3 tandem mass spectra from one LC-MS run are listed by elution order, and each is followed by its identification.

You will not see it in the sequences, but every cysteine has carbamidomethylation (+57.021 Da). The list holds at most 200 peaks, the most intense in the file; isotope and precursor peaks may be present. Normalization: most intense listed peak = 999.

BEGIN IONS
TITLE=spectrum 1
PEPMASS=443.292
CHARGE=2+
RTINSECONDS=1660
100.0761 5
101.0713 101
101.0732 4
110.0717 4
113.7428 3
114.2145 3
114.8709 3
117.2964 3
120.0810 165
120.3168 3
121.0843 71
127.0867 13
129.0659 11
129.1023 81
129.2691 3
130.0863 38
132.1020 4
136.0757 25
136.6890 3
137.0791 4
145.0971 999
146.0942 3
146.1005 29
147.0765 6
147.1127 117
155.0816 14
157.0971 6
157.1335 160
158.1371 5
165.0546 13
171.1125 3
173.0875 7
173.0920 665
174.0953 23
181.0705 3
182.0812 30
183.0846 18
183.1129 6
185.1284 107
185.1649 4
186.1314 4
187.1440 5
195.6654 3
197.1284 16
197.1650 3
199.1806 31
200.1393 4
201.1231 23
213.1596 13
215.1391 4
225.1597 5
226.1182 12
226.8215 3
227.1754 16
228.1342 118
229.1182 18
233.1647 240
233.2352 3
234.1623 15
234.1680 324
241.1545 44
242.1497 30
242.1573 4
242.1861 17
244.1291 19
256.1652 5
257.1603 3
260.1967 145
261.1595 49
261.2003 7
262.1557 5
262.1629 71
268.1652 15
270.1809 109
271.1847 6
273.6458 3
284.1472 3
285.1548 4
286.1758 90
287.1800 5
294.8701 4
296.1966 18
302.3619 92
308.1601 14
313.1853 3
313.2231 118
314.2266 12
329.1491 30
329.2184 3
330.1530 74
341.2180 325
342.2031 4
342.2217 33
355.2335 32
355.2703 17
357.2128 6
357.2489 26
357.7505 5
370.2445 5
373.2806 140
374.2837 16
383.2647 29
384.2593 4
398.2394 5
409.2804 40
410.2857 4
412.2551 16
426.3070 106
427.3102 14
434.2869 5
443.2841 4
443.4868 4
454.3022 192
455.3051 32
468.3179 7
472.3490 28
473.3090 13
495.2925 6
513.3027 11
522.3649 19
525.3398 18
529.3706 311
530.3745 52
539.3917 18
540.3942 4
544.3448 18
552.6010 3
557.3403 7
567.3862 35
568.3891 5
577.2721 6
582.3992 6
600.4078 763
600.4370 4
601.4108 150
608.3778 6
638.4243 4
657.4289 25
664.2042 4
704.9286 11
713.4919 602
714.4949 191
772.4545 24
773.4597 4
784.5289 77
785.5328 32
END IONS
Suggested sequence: TAIAGVLIK
P(correct): 99%
Mods: none; Chemical formula: C41H76N10O11; Precursor neutral mass: 884.569 Da; Specificity: one end was not made by the enzyme; Residues whose order the peaks leave open: none
Assigned peaks:
145.0971,a2
600.4078,y6
173.0920,b2
713.4919,y7
341.2180,internal IAGV
529.3706,y5
714.4949,y7 M+1
157.1335,internal AI-CO
601.4108,y6 M+1
260.1967,y2
373.2806,y3
228.1342,internal AGV
147.1127,y1
270.1809,internal GVL
185.1284,internal AI
101.0713,internal AG-CO
286.1758,b3
129.1023,y1-H2O
784.5289,y8
530.3745,y5 M+1
130.0863,y1-NH3
342.2217,internal IAGV M+1
785.5328,y8 M+1
199.1806,internal LI-CO
242.1497,internal IAG
146.1005,a2 M+1
383.2647,internal GVLI
472.3490,y4
357.2489,y7++
174.0953,b2 M+1
242.1861,y2-H2O
355.2703,y3-H2O
374.2837,y3 M+1
227.1754,internal LI
268.1652,b3-H2O
155.0816,b2-H2O
213.1596,internal VL
513.3027,b6
129.0659,internal AG
261.2003,y2 M+1
271.1847,internal GVL M+1
357.2128,b4
157.0971,internal GV
608.3778,b7-H2O
495.2925,b6-H2O
287.1800,b3 M+1
158.1371,internal AI-CO M+1
357.7505,y7++ M+1
434.2869,precursor-H2O++
256.1652,internal AIA
186.1314,internal AI M+1
185.1649,internal VL-CO
329.2184,a4
313.1853,internal AIAG

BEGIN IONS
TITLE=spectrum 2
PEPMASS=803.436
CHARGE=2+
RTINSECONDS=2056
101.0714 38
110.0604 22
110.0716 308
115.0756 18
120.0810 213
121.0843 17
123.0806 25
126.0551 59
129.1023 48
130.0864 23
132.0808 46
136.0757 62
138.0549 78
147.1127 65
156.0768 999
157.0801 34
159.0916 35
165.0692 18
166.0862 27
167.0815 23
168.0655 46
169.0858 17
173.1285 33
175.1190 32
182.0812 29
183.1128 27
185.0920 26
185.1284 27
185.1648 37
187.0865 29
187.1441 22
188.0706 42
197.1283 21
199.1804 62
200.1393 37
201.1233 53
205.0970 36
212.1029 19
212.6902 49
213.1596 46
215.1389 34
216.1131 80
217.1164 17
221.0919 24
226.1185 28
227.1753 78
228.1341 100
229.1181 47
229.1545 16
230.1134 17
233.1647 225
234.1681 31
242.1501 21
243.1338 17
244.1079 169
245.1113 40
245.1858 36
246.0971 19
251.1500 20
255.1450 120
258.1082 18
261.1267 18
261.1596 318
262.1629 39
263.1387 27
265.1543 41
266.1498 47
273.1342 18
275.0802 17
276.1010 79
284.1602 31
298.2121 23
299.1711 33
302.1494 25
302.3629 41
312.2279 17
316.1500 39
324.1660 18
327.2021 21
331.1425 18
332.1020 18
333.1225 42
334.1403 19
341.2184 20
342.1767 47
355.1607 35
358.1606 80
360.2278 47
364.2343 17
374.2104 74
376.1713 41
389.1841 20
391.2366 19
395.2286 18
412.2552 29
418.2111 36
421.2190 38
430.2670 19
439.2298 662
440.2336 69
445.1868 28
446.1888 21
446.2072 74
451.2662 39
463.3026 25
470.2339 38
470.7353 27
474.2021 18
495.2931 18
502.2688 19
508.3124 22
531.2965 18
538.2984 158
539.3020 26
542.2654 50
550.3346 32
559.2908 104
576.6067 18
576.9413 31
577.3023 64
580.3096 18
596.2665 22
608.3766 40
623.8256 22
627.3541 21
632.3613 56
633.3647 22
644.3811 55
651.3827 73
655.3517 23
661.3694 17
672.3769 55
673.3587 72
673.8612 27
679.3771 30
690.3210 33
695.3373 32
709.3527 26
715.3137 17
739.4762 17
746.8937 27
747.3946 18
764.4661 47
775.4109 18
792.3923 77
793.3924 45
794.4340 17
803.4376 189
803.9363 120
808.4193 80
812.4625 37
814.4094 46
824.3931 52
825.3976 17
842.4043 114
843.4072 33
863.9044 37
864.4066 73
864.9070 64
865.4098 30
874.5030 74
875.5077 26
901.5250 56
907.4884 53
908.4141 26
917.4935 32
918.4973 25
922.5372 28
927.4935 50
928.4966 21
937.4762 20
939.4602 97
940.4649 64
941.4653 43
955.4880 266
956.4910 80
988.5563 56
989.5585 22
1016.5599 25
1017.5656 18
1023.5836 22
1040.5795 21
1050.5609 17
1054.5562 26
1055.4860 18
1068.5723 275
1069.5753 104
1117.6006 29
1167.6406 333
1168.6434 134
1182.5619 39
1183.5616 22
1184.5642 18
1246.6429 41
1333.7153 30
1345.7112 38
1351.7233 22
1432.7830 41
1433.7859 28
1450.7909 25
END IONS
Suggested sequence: LFVEESHLIVPSVH
P(correct): 99%
Mods: none; Chemical formula: C75H116N18O21; Precursor neutral mass: 1604.857 Da; Specificity: one end was not made by the enzyme; Residues whose order the peaks leave open: none
Assigned peaks:
156.0768,y1
439.2298,y4
1167.6406,b10
261.1596,b2
110.0716,immonium H
1068.5723,b9
955.4880,b8
233.1647,a2
120.0810,immonium F
803.4376,precursor++
538.2984,y5
1168.6434,b10 M+1
255.1450,y2
803.9363,precursor++ M+1
842.4043,b7
1069.5753,b9 M+1
358.1606,internal VEE
956.4910,b8 M+1
227.1753,internal LI
651.3827,y6
673.3587,y12++
440.2336,y4 M+1
199.1804,internal LI-CO
988.5563,y9
901.5250,y8
201.1233,internal VE-CO
824.3931,b7-H2O
927.4935,a8
266.1498,internal VPS-H2O
360.2278,b3
342.1767,y3
764.4661,y7
229.1181,internal VE
213.1596,internal IV
814.4094,a7
1246.6429,y11
1432.7830,b13-H2O
451.2662,y8++
262.1629,b2 M+1
1345.7112,y12
421.2190,y4-H2O
185.1648,internal IV-CO
157.0801,y1 M+1
843.4072,b7 M+1
284.1602,internal VPS
234.1681,a2 M+1
1333.7153,b12-H2O
1117.6006,y10
1433.7859,b13-H2O M+1
673.8612,y12++ M+1
746.8937,y13++
539.3020,y5 M+1
185.0920,internal PS
463.3026,internal HLIV
1450.7909,b13
167.0815,internal PS-H2O
1351.7233,b12
989.5585,y9 M+1
623.8256,y11++
1040.5795,a9
197.1283,internal VP
928.4966,a8 M+1
251.1500,internal HL
937.4762,b8-H2O
324.1660,y3-H2O
747.3946,y13++ M+1
121.0843,immonium F M+1
794.4340,precursor-H2O++
825.3976,b7-H2O M+1
1050.5609,b9-H2O
364.2343,internal HLI

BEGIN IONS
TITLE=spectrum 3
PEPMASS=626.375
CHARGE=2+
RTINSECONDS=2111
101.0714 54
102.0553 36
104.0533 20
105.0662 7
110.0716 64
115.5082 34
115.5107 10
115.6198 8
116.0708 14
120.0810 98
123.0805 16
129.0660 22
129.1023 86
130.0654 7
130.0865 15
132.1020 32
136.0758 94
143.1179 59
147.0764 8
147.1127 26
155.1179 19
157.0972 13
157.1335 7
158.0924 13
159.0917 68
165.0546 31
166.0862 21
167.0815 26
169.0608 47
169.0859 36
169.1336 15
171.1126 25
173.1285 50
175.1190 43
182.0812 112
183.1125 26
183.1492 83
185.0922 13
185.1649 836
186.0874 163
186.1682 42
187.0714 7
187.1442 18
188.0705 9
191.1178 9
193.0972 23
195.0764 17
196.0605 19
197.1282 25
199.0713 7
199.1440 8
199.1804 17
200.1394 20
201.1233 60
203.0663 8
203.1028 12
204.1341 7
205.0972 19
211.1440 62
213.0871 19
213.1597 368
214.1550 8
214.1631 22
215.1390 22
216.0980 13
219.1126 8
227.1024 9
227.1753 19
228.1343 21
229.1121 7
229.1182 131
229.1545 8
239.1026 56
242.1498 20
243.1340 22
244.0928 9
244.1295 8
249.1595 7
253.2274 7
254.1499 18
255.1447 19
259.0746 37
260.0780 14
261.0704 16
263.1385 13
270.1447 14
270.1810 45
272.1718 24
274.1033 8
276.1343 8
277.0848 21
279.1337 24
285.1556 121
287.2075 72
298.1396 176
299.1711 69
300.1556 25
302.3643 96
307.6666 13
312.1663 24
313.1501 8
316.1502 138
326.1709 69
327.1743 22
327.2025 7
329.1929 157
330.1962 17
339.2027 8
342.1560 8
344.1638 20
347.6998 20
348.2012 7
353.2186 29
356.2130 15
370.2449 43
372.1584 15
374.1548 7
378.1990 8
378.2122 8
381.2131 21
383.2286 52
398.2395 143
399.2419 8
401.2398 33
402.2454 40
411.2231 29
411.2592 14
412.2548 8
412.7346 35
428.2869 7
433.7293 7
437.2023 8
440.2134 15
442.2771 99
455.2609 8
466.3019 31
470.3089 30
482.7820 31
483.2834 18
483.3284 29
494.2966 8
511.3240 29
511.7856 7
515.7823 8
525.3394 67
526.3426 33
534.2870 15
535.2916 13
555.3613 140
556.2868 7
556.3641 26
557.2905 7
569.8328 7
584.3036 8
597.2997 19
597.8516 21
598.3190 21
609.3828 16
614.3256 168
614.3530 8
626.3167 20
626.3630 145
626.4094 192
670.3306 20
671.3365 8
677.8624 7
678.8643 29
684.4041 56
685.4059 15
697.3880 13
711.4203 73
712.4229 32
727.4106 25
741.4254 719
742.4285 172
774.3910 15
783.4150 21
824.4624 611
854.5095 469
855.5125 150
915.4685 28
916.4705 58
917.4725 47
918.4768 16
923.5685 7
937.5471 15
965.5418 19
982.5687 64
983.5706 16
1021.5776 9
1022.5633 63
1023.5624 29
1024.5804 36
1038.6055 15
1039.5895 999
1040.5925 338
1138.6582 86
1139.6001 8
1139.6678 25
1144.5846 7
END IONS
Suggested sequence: IVGQLGQ[+0.9840]ILGPR
P(correct): 99%
Mods: deamidation on Q7; Chemical formula: C56H98N16O16; Precursor neutral mass: 1250.735 Da; Residues whose order the peaks leave open: none
Assigned peaks:
1039.5895,y10
185.1649,a2
741.4254,y7
854.5095,y8
213.1597,b2
1040.5925,y10 M+1
742.4285,y7 M+1
186.0874,internal GQ
329.1929,y3
855.5125,y8 M+1
398.2395,b4
555.3613,y5
285.1556,internal VGQ
442.2771,y4
129.1023,internal VG-CO
1138.6582,y11
299.1711,internal GQL
982.5687,y9
1022.5633,y10-NH3
143.1179,internal LG-CO
684.4041,y6
101.0714,immonium Q
270.1810,b3
175.1190,y1
370.2449,a4
186.1682,a2 M+1
483.3284,a5
511.3240,b5
1023.5624,y10-NH3 M+1
556.3641,y5 M+1
1139.6678,y11 M+1
300.1556,internal LGQ[+0.9840]
171.1126,internal LG
272.1718,y2
312.1663,y3-NH3
215.1390,internal Q[+0.9840]I-CO
243.1340,internal Q[+0.9840]I
214.1631,b2 M+1
381.2131,b4-NH3
242.1498,internal QL
255.1447,y2-NH3
965.5418,y9-NH3
227.1753,internal IL
199.1804,internal IL-CO
330.1962,y3 M+1
983.5706,y9 M+1
685.4059,y6 M+1
697.3880,b7
158.0924,y1-NH3
157.0972,internal VG
399.2419,b4 M+1
494.2966,b5-NH3
214.1550,internal QL-CO
511.7856,y10-NH3++
187.0714,internal GQ[+0.9840]
569.8328,y11++

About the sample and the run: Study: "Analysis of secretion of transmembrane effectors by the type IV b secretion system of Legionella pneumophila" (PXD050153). Taxon: Legionella pneumophila. Peptides were generated by digestion with trypsin. Recorded with HCD fragmentation (instrument: Q Exactive).